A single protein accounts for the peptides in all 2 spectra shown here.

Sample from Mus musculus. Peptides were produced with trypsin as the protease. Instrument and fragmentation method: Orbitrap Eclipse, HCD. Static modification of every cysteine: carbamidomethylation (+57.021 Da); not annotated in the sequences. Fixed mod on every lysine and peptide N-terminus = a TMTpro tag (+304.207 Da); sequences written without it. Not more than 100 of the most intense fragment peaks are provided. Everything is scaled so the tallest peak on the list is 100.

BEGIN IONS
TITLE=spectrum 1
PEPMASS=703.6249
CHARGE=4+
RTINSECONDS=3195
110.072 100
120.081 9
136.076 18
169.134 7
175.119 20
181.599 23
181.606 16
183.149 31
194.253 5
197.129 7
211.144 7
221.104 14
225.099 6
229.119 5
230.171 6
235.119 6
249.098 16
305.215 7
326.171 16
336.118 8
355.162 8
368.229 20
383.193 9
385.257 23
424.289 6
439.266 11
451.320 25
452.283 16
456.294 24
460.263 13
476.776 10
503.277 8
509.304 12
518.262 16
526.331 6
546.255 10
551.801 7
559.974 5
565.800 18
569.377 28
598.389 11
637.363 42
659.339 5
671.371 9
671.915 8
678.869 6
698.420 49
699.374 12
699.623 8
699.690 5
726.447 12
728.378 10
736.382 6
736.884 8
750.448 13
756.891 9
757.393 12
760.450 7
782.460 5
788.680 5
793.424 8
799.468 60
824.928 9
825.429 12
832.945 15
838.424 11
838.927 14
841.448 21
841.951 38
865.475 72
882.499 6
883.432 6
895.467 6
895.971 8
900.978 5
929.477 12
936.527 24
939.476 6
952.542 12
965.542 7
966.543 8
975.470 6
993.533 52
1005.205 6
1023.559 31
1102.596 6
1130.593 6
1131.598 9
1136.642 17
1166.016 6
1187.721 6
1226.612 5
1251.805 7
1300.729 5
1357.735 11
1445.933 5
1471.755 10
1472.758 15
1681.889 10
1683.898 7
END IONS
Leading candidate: FGQLDQHPIDGYLSHTELAPLR
Assignment confidence: near certain
Annotation: imm H (110.07); b5 (865.48); y7 (799.47); b6 (993.53); y6 (698.42); b3 (637.36); y15 2+ iso1 (841.95); internal PI-CO (183.15); y9 (1023.56); y5 (569.38); y4 (456.29); y8 (936.53); y3 (385.26); y15 2+ (841.45); y1 (175.12); y3-NH3 (368.23); imm Y (136.08); b7 2+ (565.80); y10 (1136.64); internal PID (326.17); b1 (452.28); y13 iso1 (1472.76); b12 2+ iso1 (838.93); b4 (750.45); b14-H2O 2+ (929.48); b11 2+ iso1 (757.39); b2 (509.30); prec-NH3 4+ (699.37); y4-NH3 (439.27); b12 2+ (838.42); b10 2+ (728.38); y13 (1471.76); internal PIDGY (546.26); y15 (1681.89); internal PIDG (383.19); imm F (120.08); b11 2+ (756.89); y9-H2O 2+ (503.28); internal DGY (336.12); y13 2+ iso1 (736.88); prec-NH3 4+ iso1 (699.62); internal PI (211.14); intact tag (305.22); a6 (965.54); a1 (424.29); y12 2+ (678.87); internal HP (235.12); y13 2+ (736.38); internal SH (225.10); b7 (1130.59); a7 (1102.60); internal PIDGYL (659.34); internal LD (229.12); y16-H2O 2+ (900.98)

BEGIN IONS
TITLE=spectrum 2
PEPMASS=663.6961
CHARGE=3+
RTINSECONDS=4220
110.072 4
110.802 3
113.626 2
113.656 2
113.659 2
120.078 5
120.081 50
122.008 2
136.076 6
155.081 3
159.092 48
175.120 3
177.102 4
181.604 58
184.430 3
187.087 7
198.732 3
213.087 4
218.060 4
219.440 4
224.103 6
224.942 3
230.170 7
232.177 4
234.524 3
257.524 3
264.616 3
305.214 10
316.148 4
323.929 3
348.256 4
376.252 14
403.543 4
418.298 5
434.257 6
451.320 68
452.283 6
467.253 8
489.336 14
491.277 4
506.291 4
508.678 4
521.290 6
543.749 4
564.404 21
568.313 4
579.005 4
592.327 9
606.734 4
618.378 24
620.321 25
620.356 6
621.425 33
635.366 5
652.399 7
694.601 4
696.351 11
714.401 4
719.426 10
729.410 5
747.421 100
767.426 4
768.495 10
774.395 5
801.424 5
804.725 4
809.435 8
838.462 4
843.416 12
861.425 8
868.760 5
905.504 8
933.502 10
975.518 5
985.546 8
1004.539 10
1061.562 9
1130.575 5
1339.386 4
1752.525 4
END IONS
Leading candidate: ALEEWAGCFGIK
Assignment confidence: near certain
Annotation: b4 (747.42); y1 (451.32); imm F (120.08); imm W (159.09); y3 (621.43); b3 (618.38); y2 (564.40); b2 (489.34); b1 (376.25); intact tag (305.21); y4 (768.50); b5 (933.50); a4 (719.43); b6 (1004.54); b7 (1061.56); a5 (905.50); y6 (985.55); b4-H2O (729.41); a1 (348.26); internal GC (218.06)

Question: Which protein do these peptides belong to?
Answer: SPARC (Sparc, P07214).

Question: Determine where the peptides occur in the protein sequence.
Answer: FGQLDQHPIDGYLSHTELAPLR (234-255), ALEEWAGCFGIK (281-292).

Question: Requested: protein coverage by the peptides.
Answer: 11% (34 of 302 residues).